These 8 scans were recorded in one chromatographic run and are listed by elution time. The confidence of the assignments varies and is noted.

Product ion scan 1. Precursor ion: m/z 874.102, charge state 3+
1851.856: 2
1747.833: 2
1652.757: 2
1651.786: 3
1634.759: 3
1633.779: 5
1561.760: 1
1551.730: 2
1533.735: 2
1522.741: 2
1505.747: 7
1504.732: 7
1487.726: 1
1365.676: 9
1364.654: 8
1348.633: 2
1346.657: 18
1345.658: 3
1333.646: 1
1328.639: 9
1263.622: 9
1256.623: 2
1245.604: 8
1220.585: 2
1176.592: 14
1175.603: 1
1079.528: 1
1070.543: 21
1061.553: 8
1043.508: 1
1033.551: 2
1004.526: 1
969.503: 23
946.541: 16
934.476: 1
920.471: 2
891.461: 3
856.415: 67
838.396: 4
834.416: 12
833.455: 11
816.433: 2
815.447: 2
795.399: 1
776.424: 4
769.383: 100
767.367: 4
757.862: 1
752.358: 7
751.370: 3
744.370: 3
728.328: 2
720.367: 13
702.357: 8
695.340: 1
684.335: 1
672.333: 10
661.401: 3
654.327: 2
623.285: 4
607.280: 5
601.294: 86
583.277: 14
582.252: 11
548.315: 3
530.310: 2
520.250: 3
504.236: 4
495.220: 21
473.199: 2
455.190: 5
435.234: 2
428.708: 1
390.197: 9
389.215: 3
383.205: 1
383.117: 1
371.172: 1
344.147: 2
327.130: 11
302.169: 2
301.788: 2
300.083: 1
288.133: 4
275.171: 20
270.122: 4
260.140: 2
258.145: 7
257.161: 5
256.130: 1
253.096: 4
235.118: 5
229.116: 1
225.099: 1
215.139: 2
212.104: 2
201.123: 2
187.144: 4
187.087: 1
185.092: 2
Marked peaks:
275.17	y2
390.20	y3
504.24	y4
601.29	y5
672.33	y6
769.38	y7
856.42	y8
428.71	y8^2
969.50	y9
1070.54	y10
1256.62	y11
520.25	b5
607.28	b6
720.37	b7
833.46	b8
946.54	b9
1061.55	b10
1176.59	b11
1263.62	b12
1364.65	b13
1651.79	b15
257.16	y2-18
187.09	y3-17^2
752.36	y7-17
838.40	y8-18
702.36	b7-18
815.45	b8-18
1245.60	b12-18
1346.66	b13-18
1633.78	b15-18
258.15	a3
185.09	internal SP
187.14	internal TL-28
201.12	internal SI
212.10	internal PN
215.14	internal TL
225.10	internal HS
229.12	internal DL
235.12	internal PH
256.13	internal SPA
260.14	internal TW-28
270.12	internal TW-18
288.13	internal TW
302.17	internal TLS
327.13	internal PNN[Deamidated]
344.15	internal LDD
435.23	internal LPHS
455.19	internal PNN[Deamidated]Q
495.22	internal PAPNN[Deamidated]
548.32	internal PHSIL
661.40	internal PHSILL
First choice: GDLPHSILLDDSTWTLSPAPNN[Deamidated]QK (probable); GDLPHSILLDDSTWTLSPAPN[Deamidated]NQK (outside chance)
Localization is not certain.
Mods: deamidation on N22
From protein: Nuclear movement protein nudC (SMACR_05775, A0A8S8ZL94)
Position in protein: 77-100

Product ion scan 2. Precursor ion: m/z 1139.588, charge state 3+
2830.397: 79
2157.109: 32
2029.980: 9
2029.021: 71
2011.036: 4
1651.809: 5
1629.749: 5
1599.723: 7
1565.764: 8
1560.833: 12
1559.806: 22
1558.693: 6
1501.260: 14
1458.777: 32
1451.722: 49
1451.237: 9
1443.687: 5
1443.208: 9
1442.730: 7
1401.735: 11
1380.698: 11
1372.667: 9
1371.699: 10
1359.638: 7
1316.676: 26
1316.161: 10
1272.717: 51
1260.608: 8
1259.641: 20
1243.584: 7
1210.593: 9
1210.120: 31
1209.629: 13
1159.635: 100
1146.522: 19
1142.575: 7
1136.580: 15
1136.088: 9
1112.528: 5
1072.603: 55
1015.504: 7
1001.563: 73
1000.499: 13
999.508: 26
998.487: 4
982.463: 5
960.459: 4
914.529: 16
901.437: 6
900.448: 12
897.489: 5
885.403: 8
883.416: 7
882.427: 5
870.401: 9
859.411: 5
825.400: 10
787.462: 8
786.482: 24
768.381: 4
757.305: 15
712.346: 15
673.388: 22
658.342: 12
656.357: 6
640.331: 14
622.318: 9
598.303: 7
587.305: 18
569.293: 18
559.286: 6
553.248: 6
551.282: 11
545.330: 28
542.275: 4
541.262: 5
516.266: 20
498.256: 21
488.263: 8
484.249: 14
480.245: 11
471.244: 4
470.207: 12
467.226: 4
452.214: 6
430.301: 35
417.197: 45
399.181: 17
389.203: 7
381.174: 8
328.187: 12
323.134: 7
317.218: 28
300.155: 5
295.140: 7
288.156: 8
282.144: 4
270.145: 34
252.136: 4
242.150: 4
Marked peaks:
317.22	y3
430.30	y4
545.33	y5
673.39	y6
786.48	y7
914.53	y8
1001.56	y9
1072.60	y10
1159.64	y11
1272.72	y12
1401.74	y13
1458.78	y14
1559.81	y15
2029.02	y20
2157.11	y21
1136.09	y22^2
1209.63	y23^2
2830.40	y27
1451.24	y28^2
288.16	b3
417.20	b4
516.27	b5
587.31	b6
658.34	b7
900.45	b9
999.51	b10
1260.61	b12
1316.16	b26^2
1372.67	b27^2
656.36	y6-17
328.19	y6-18^2
897.49	y8-17
2011.04	y20-18
1442.73	y28-17^2
270.15	b3-18
399.18	b4-18
498.26	b5-18
569.29	b6-18
640.33	b7-18
768.38	b8-18
882.43	b9-18
883.42	b9-17
1243.58	b12-17
1371.70	b13-17
1565.76	b15-17
389.20	a4
242.15	internal QL
282.14	internal EVA-18
300.16	internal EVA
323.13	internal PN[Ammonia-loss]GA
470.21	internal PN[Ammonia-loss]GAF
1136.58	y22^2 isotope
First choice: STVEVAAQNVFNKPN[Ammonia-loss]GAFTGEISASQLQDLGIK (favoured)

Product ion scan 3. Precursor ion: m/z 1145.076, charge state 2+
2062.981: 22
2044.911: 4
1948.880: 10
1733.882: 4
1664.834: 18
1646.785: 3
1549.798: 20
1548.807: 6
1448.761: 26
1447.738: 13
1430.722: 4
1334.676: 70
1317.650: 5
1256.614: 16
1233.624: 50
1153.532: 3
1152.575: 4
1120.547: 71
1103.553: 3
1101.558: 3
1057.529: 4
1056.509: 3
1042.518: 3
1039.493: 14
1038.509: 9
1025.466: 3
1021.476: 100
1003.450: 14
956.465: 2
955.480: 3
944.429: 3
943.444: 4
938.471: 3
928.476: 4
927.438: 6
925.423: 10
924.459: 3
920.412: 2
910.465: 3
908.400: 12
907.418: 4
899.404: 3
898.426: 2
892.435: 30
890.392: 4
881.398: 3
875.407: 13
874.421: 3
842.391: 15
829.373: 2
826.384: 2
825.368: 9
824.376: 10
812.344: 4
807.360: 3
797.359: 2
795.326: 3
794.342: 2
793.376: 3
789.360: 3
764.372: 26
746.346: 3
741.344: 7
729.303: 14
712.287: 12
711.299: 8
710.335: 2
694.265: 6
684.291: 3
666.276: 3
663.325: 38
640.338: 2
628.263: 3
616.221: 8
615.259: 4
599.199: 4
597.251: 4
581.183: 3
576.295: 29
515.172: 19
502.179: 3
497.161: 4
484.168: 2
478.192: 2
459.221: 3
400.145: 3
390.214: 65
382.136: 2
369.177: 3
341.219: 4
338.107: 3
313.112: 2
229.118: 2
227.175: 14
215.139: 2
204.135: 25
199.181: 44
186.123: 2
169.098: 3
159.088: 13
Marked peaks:
204.14	y2
390.21	y3
576.30	y4
663.33	y5
764.37	y6
892.44	y7
1021.48	y8
1120.55	y9
1233.62	y10
1334.68	y11
1447.74	y12
1548.81	y13
2062.98	y18
227.18	b2
341.22	b3
741.34	b7
842.39	b8
955.48	b9
1056.51	b10
186.12	y2-18
874.42	y7-18
875.41	y7-17
1003.45	y8-18
1317.65	y11-17
1430.72	y12-17
1646.79	y14-17
824.38	b8-18
825.37	b8-17
1038.51	b10-18
1039.49	b10-17
1152.58	b11-17
199.18	a2
215.14	internal TL
229.12	internal VE
313.11	internal ND[Dehydrated]T
400.15	internal ND[Dehydrated]TS
First choice: LIND[Dehydrated]TSDTLTLVEQTSWWGK (uncertain); LINDTSD[Dehydrated]TLTLVEQTSWWGK (outside chance); LINDTS[Dehydrated]DTLTLVEQTSWWGK (outside chance); LINDT[Dehydrated]SDTLTLVEQTSWWGK (outside chance)
Localization is not certain.
From protein: Fruit body lectin homologue (tap1, Q50IV4)
Position in protein: 9-28

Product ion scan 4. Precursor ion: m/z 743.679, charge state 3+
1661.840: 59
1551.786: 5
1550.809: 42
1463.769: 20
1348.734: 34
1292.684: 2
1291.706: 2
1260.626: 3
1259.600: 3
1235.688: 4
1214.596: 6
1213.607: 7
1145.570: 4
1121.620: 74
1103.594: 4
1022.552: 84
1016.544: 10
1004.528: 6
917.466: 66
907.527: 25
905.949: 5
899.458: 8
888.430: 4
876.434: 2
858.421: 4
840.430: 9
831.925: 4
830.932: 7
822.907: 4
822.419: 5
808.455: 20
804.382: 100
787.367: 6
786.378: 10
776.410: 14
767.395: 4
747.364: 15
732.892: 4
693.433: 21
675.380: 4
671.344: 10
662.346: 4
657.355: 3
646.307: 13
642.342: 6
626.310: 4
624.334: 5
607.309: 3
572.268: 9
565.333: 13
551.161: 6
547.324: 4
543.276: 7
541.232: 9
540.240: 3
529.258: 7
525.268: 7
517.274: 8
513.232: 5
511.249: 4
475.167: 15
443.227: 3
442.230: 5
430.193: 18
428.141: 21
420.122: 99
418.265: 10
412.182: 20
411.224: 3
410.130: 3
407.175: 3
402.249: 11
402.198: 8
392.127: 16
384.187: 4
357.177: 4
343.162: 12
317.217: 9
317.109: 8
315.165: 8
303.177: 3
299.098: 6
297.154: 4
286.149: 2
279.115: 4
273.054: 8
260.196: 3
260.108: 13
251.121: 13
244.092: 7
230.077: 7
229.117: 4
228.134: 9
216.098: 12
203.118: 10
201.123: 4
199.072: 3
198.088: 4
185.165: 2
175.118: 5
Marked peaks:
260.20	y2
317.22	y3
418.27	y4
565.33	y5
693.43	y6
808.46	y7
907.53	y8
1022.55	y9
1121.62	y10
1348.73	y13
1463.77	y14
1550.81	y15
273.05	b2
420.12	b3
551.16	b4
201.12	y4-17^2
547.32	y5-18
1004.53	y9-18
767.40	y15-17^2
1661.84	y16-17
830.93	y16-18^2
392.13	a3
198.09	internal QS-18
216.10	internal QS
228.13	internal GGL
230.08	internal DGG
251.12	internal FM-28
260.11	internal MQ
279.12	internal FM
317.11	internal SDGG
343.16	internal DGGL
407.18	internal FMQ
First choice: C[Pyro-carbamidomethyl]EFMQSDGGLVDVDKFTGLK (favoured)

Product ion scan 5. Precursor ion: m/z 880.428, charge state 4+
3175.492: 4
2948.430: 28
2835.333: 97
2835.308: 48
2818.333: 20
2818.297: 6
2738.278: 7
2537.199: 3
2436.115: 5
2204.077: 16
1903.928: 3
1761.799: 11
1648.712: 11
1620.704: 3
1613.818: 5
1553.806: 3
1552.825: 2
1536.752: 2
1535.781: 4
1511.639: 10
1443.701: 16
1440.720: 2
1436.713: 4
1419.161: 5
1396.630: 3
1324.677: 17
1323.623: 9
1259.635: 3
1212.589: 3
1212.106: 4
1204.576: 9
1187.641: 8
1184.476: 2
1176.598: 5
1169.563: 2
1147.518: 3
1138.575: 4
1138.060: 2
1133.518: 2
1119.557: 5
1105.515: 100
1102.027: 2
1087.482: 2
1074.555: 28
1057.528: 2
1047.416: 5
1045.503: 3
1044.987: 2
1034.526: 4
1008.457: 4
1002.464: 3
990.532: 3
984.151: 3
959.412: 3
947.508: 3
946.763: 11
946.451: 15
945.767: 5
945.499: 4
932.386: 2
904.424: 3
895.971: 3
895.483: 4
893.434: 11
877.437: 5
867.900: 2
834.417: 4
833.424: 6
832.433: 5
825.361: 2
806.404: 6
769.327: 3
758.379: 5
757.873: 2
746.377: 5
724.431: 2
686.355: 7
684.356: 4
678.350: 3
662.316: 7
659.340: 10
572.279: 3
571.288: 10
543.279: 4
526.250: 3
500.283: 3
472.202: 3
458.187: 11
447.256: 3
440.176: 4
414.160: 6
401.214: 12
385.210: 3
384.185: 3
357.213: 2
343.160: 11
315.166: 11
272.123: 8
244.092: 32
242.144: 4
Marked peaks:
401.21	y3
500.28	y4
686.36	y6
833.42	y7
1074.56	y9
1187.64	y10
1324.68	y11
1552.83	y13
2204.08	y18
1138.06	y19^2
2537.20	y21
2738.28	y23
2835.33	y24
244.09	b3
343.16	b4
458.19	b5
684.36	b7
2948.43	b26
384.19	y3-17
1057.53	y9-17
1535.78	y13-17
2818.33	y24-17
440.18	b5-18
315.17	a4
272.12	internal GVD
385.21	internal GVDI
414.16	internal PSND
First choice: DAGVDIIPSNDFAHYDHVLDHIQLFN[Deamidated]AVPER (uncertain); DAGVDIIPSNDFAHYDHVLDHIQ[Deamidated]LFNAVPER (uncertain)
Localization is not certain.
From protein: 5-methyltetrahydropteroyltriglutamate--homocysteine S-methyltransferase (SMACR_05345, A0A8S8ZWH3)
Position in protein: 52-82

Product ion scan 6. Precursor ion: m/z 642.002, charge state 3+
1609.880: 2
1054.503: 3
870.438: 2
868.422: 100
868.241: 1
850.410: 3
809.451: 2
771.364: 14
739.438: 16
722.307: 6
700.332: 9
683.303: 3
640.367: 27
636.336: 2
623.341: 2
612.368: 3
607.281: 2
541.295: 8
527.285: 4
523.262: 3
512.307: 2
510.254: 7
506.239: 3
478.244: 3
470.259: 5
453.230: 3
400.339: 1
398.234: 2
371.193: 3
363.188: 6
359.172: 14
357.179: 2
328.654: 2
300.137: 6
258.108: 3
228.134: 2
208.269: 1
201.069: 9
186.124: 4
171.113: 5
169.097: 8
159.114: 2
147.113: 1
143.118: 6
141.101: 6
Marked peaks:
147.11	y1
363.19	y3
510.25	y4
700.33	y5
771.36	y6
868.42	y7
1054.50	y9
171.11	b2
398.23	b4
527.29	b5
640.37	b6
739.44	b7
683.30	y5-17
850.41	y7-18
623.34	b6-17
143.12	a2
612.37	a6
636.34	p-17^3
141.10	internal PA-28
169.10	internal PA
228.13	internal VQ
258.11	internal QE
357.18	internal VQE
359.17	internal PAW[Trp->Kynurenin]
371.19	internal QEL
470.26	internal VQEL
506.24	internal PAW[Trp->Kynurenin]F
First choice: VAVQELVMSVPAW[Trp->Kynurenin]FTDK (probable)
Mods: oxidation to kynurenine on W13
From protein: Heat shock protein Hsp88 (SMACR_01721, A0A8S8ZYJ1)
Position in protein: 134-150

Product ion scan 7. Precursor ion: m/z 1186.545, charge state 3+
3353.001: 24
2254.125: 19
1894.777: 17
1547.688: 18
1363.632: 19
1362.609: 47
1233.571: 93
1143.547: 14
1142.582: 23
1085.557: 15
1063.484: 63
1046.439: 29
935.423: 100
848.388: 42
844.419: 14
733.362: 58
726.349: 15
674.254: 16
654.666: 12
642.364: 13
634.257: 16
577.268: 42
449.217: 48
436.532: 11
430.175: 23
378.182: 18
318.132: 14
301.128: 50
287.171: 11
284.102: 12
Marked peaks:
378.18	y3
449.22	y4
577.27	y5
733.36	y7
848.39	y8
935.42	y9
1063.48	y10
1233.57	y12
1362.61	y13
301.13	b2
430.18	b3
634.26	b5
1547.69	b14
1046.44	y10-17
284.10	b2-17
674.25	b6-17
First choice: NWEGFGPDPYLTGIAM[Oxidation]SETIEGIQSN[Deamidated]GVQAC[Carbamidomethyl]AK (probable)
Mods: oxidation on M16, deamidation on N26 and carbamidomethylation on C31
From protein: Beta-glucosidase cel3A (SMACR_05638, A0A8S8ZIP8)
Position in protein: 151-183

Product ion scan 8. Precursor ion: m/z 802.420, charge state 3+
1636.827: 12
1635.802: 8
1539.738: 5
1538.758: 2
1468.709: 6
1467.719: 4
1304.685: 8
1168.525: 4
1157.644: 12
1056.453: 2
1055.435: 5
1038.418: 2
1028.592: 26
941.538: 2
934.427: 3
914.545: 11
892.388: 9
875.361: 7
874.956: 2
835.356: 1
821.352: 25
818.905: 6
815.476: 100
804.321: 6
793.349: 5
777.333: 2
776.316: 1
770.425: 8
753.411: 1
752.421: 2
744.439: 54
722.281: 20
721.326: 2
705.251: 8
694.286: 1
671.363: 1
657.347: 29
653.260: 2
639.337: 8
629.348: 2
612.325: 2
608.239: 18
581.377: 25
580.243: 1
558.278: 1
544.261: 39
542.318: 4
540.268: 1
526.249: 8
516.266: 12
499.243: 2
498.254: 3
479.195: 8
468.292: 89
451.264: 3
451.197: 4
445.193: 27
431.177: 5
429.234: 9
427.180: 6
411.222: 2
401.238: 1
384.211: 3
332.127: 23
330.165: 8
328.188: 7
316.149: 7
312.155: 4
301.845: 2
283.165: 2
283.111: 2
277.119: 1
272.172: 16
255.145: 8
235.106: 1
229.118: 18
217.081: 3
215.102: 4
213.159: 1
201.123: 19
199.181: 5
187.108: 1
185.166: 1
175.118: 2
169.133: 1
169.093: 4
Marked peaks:
175.12	y1
272.17	y2
468.29	y4
581.38	y5
744.44	y6
815.48	y7
914.55	y8
1028.59	y9
1467.72	y12
1538.76	y13
874.96	y15^2
229.12	b2
330.17	b3
445.19	b4
544.26	b5
657.35	b6
770.43	b7
255.15	y2-17
451.26	y4-17
312.16	b3-18
427.18	b4-18
526.25	b5-18
639.34	b6-18
752.42	b7-18
201.12	a2
516.27	a5
629.35	a6
185.17	internal VI-28
187.11	internal DV-28
213.16	internal VI
215.10	internal DV
217.08	internal TD
235.11	internal AY
277.12	internal FE
316.15	internal TDV
328.19	internal DVI
332.13	internal PAM[Dioxidation]
429.23	internal LTDV
479.20	internal PAM[Dioxidation]F
608.24	internal PAM[Dioxidation]FE
722.28	internal PAM[Dioxidation]FEN
First choice: DLTDVIIPAM[Dioxidation]FENVAYIPVPR (probable)
Mods: dioxidation on M10
From protein: DNA ligase (SMACR_00082, A0A8S8ZKB7)
Position in protein: 508-528

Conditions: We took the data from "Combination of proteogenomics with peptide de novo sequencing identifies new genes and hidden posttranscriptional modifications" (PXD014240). organism=Sordaria macrospora. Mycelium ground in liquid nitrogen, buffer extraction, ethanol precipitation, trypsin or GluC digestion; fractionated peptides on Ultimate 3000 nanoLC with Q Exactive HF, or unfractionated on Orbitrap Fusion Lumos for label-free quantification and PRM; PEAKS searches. The sample: strain: R19027 (wild type); genotype: wild type; genome: PRJNA391581; material: mycelium; time: 7 days; medium: BMM liquid medium; method: trypsin digestion, pH 8. Digestion of the proteins employed trypsin.